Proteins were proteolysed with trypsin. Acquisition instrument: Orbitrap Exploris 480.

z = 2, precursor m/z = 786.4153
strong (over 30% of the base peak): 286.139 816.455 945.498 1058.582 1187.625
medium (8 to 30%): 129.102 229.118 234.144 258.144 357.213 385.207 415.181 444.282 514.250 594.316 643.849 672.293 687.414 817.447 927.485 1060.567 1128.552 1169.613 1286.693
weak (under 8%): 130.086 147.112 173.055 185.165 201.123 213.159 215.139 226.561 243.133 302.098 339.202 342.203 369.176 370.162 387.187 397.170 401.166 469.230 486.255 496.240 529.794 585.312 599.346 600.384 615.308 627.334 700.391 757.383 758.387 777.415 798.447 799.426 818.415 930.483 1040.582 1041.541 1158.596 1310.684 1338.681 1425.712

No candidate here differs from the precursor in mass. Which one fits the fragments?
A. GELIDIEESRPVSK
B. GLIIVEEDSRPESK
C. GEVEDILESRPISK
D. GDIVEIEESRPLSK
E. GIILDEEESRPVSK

D fits best. Ion types: b and y; matched: 4 for A, 5 for B, 13 for C, 22 for D and 4 for E.

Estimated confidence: very strong, 99%
Explained peaks:
129.10  y1-H2O
130.09  y1-NH3
147.11  y1
173.06  b2
185.17  internal-IV-CO
201.12  internal-LS
213.16  internal-IV
215.14  internal-EI-CO
229.12  internal-DI
234.14  y2
243.13  internal-EI
258.14  a3
286.14  b3
342.20  internal-IVE
357.21  a4
385.21  b4
444.28  y4
486.26  a5
496.24  b5-H2O
514.25  b5
529.79  y9^2
585.31  y10-H2O^2
594.32  y10^2
600.38  y5
627.33  b6
643.85  y11^2
687.41  y6
700.39  y12^2
777.42  prec-H2O^2
798.45  y7-H2O
799.43  y7-NH3
816.46  y7
927.49  y8-H2O
945.50  y8
1058.58  y9
1128.55  b10
1169.61  y10-H2O
1187.63  y10
1286.69  y11
1310.68  a12
1338.68  b12
1425.71  b13